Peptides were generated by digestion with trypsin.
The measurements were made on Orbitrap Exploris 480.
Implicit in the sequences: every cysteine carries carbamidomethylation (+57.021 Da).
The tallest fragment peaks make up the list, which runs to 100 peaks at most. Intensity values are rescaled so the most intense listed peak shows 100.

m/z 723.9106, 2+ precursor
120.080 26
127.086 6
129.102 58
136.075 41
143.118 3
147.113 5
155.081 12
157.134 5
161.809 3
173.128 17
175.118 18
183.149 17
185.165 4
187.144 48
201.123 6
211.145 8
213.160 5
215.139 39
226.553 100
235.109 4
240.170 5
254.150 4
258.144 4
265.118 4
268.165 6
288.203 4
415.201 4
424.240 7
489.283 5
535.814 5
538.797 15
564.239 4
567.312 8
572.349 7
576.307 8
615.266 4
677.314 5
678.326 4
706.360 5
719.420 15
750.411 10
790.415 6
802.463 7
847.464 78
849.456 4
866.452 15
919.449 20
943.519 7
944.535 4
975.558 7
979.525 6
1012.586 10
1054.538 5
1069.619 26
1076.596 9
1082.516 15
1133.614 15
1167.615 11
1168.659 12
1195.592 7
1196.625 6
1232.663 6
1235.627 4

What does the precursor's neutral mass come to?
Result 1445.807 Da; calc: (m/z − 1.00728) × 2.

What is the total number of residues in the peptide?
13 residues in total.

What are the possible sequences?
TLVGPLM[Oxidation]FGNLLR
Match probability: 99%

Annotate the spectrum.
187.144 -> a2 | 215.139 -> b2 | 120.080 -> immonium F | 1069.619 -> y10-CH4SO | 175.118 -> y1 | 1133.614 -> y10 | 538.797 -> y9²⁺ | 719.420 -> y6 | 866.452 -> y7 | 1012.586 -> y9-CH4SO | 1076.596 -> y9 | 567.312 -> y10²⁺ | 572.349 -> y5 | 268.165 -> int(GPL) | 979.525 -> y8 | 415.201 -> int(GPLM[Oxidation]) | 288.203 -> y2 | 254.150 -> int(VGP)

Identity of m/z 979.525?
The m/z 979.525 peak is y8, meaning the last 8 residues (LMFGNLLR), charge 1+.

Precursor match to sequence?
Referenced to the computed m/z of 723.9105, the error is +0.1 ppm.

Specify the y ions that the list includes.
y1, y2, y5, y6, y7, y8, y9 and y10.